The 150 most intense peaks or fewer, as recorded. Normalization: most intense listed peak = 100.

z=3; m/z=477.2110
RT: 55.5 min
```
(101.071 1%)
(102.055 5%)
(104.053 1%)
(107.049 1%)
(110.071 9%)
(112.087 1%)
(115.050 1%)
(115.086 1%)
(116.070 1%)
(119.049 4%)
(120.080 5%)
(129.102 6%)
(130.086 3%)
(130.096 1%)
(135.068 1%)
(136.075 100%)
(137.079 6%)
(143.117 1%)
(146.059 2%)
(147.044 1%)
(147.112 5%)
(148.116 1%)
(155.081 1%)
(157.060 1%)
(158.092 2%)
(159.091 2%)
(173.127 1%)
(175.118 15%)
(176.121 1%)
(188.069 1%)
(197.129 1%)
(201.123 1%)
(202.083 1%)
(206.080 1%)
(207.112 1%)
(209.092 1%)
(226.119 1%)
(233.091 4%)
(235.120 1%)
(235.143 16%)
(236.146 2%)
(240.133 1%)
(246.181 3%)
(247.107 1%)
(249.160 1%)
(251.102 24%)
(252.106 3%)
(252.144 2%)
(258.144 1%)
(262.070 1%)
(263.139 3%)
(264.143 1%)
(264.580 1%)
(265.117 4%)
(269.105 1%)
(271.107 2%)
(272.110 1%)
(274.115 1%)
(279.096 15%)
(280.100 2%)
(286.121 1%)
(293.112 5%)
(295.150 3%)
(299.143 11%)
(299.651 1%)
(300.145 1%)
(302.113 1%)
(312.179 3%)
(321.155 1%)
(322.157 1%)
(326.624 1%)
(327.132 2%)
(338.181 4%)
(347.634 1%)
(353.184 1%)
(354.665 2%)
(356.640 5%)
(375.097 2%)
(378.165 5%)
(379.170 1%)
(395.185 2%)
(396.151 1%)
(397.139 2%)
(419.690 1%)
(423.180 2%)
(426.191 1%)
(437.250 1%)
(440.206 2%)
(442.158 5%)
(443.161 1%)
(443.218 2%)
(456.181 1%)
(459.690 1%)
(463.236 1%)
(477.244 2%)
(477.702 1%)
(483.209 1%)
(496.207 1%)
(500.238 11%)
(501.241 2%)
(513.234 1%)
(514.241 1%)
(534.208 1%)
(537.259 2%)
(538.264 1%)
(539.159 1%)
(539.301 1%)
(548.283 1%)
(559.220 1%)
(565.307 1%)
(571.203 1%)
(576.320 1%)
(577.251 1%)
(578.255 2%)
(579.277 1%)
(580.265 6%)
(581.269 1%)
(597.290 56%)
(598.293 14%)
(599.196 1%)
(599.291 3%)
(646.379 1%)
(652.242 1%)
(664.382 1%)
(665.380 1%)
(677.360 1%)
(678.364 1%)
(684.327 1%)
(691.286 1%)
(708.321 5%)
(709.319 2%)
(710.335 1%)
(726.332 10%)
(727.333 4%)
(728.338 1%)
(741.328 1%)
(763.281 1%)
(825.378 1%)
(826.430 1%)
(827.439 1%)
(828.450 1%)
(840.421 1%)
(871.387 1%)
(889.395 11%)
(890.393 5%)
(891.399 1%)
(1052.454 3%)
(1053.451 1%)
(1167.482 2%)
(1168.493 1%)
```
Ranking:
#1 VYDYYEPGMHR (99%)
Calculated monoisotopic mass: 1428.6132 Da
Error: -1.4 ppm
Explained intensity: 76%
Backbone bonds with an ion: 9 of 10
Source protein: CD109 (MEDL_2887, A0A8S3PUP2)
Protein positions: 1490-1500
Neutral mass: 1428.611 Da
Marked peaks:
136.075	Imm-Y
597.290	y5
251.102	internal-YD-CO
235.143	a2
175.118	y1
279.096	internal-YD
598.293	y5 M+1
889.395	y7
500.238	y4
726.332	y6
110.071	Imm-H
137.079	Imm-Y M+1
580.265	y5-NH3
378.165	b3
890.393	y7 M+1
708.321	y6-H2O
442.158	internal-YDY
102.055	Imm-E
293.112	internal-YE
727.333	y6 M+1
265.117	internal-YE-CO
252.106	internal-YD-CO M+1
599.291	y5 M+2
295.150	y2-NH3
263.139	b2
312.179	y2
1052.454	y8
158.092	y1-NH3
443.218	y3
327.132	internal-YY
423.180	internal-PGMH
501.241	y4 M+1
709.319	y6-H2O M+1
236.146	a2 M+1
354.665	y6-H2O++
280.100	internal-YD M+1
1167.482	y9
891.399	y7 M+2
581.269	y5-NH3 M+1
155.081	internal-PG
379.170	b3 M+1
443.161	internal-YDY M+1
112.087	Imm-R-NH3
483.209	y4-NH3
1053.451	y8 M+1
1168.493	y9 M+1
728.338	y6 M+2
269.105	internal-MH
571.203	internal-DYYE
426.191	y3-NH3
176.121	y1 M+1
104.053	Imm-M
264.143	b2 M+1
871.387	y7-H2O
286.121	internal-PGM

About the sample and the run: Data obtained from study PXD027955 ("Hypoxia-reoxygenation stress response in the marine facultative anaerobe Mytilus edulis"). Organism of origin: Mytilus edulis. Recorded for this sample: material: digestive gland mitochondria; extract: phosphoprotein enrichment; treatment: hypoxia-reoxygenation (10 min anoxia, 15 min reoxygenation). Protease: trypsin. The instrument in this experiment was Q Exactive.